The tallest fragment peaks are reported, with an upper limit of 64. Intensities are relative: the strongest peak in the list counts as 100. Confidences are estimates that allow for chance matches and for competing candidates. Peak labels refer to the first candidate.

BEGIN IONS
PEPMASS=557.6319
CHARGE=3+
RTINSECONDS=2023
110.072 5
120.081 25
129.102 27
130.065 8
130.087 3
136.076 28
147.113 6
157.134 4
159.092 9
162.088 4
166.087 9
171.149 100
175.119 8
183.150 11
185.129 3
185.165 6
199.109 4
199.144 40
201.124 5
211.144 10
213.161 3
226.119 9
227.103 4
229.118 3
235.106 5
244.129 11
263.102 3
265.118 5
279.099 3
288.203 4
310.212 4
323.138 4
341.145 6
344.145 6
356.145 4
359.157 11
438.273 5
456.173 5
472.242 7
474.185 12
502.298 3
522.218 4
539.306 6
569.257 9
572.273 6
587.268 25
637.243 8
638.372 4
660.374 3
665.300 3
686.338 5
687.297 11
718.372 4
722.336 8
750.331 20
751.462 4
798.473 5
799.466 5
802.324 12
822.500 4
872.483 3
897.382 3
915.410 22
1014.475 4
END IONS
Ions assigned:
147.113	y1
502.298	y5
718.372	y7
199.144	b2
129.102	y1-H2O
130.087	y1-NH3
201.124	y2-NH3
171.149	a2
310.212	VPL internal
438.273	PLVQ internal
What it could be:
#1 VVPLVQMGETDANVAK, fairly high
Modifications: none
Calculated monoisotopic mass: 1669.8709 Da
Mass error: +1.8 ppm
Share of listed intensity explained: 33%
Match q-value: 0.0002
Protein's organism: Homo sapiens

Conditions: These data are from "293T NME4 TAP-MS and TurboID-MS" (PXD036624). Organism: Homo sapiens. Experimental condition: strain: HEK293T; material: cells; treatment: bait: NME4. Cleavage enzyme: trypsin. Instrument and fragmentation method: Q Exactive HF, HCD.